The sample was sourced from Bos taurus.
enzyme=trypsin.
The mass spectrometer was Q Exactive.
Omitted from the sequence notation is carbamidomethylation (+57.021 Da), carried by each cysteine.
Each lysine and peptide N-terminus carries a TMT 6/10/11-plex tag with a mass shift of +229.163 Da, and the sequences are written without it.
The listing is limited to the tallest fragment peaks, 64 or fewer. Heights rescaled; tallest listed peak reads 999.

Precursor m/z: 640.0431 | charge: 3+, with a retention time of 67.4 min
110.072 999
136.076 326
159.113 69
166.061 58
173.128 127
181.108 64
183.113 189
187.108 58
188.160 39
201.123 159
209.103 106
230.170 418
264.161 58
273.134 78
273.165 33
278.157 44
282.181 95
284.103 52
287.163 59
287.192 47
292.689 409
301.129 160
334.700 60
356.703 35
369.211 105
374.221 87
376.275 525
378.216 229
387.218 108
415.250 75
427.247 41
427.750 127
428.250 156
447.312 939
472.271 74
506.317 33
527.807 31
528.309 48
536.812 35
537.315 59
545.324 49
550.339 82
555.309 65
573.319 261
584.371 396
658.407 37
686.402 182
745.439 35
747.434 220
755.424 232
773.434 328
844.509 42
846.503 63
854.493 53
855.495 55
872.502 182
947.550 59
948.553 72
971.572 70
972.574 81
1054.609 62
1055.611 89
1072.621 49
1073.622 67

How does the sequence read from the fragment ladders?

With m/z 640.0431 and charge 3+, the precursor has a neutral mass of 1917.107 Da.

y ions: C-terminus first, starting mass water plus a proton (19.018):
y1 376.275: +357.257 = K(+229.16)
y2 447.312: +71.037 = A
y3 584.371: +137.059 = H
y4 747.434: +163.063 = Y
y5 846.503: +99.069 = V
y6 947.550: +101.047 = T
Between the last y ion and the whole peptide (MH+): 970.56 = a gap, left open

b-ion series, N-terminus onward, starting at 1.007 (a proton):
b1 287.192: +286.185 = G with the terminal +229.16
b2 415.250: +128.058 = Q
b3 472.271: +57.021 = G
b4 573.319: +101.048 = T
b5 686.402: +113.083 = L/I
b6 773.434: +87.032 = S
b7 872.502: +99.068 = V
b8 971.572: +99.070 = V
b9 1072.621: +101.049 = T

Matched peptide: GQGTLSVVTVYHAK. Calculated mass: 1917.109 Da. Note that the steps do not separate L from I.

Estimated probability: 99%
Identified fragments: 110.072 [imm(H)], 136.076 [imm(Y)], 159.113 [internal SV-CO], 173.128 [internal LS-CO], 181.108 [internal HA-CO], 183.113 [internal LS-H2O], 187.108 [internal SV], 201.123 [internal LS], 209.103 [internal HA], 230.170 [cleaved tag], 273.134 [internal YH-CO], 287.192 [b1], 292.689 [y3++], 301.129 [internal YH], 374.221 [y4++], 376.275 [y1], 415.250 [b2], 447.312 [y2], 472.271 [b3], 545.324 [a4], 555.309 [b4-H2O], 573.319 [b4], 584.371 [y3], 658.407 [a5], 686.402 [b5], 745.439 [a6], 747.434 [y4], 755.424 [b6-H2O], 773.434 [b6], 844.509 [a7], 846.503 [y5], 854.493 [b7-H2O], 855.495 [b7-H2O isotope], 872.502 [b7], 947.550 [y6], 971.572 [b8], 972.574 [b8 isotope], 1054.609 [b9-H2O], 1072.621 [b9]